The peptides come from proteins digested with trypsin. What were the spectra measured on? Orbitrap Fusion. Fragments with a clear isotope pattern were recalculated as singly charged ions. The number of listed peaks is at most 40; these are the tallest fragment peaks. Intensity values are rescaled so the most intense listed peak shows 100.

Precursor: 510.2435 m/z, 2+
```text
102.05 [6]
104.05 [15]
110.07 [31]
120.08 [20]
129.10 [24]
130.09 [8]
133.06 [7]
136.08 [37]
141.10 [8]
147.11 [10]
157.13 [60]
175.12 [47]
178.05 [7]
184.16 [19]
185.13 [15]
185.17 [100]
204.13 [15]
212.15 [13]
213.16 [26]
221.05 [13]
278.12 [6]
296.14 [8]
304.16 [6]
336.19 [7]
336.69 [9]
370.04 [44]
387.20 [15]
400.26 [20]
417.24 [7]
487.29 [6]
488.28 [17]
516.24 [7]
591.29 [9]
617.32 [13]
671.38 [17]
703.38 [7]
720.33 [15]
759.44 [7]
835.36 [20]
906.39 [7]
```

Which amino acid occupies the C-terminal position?
It is arginine (R).

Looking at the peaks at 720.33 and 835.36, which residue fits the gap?
The interval measures 115.03 and matches aspartate (D), residue mass 115.03.

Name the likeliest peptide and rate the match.
1. LADGFEPDR - very strong

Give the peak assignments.
102.05 (Imm-E) | 120.08 (Imm-F) | 157.13 (a2) | 175.12 (y1) | 185.13 (b2) | 387.20 (y3) | 516.24 (y4) | 720.33 (y6) | 835.36 (y7)

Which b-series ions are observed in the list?
b2.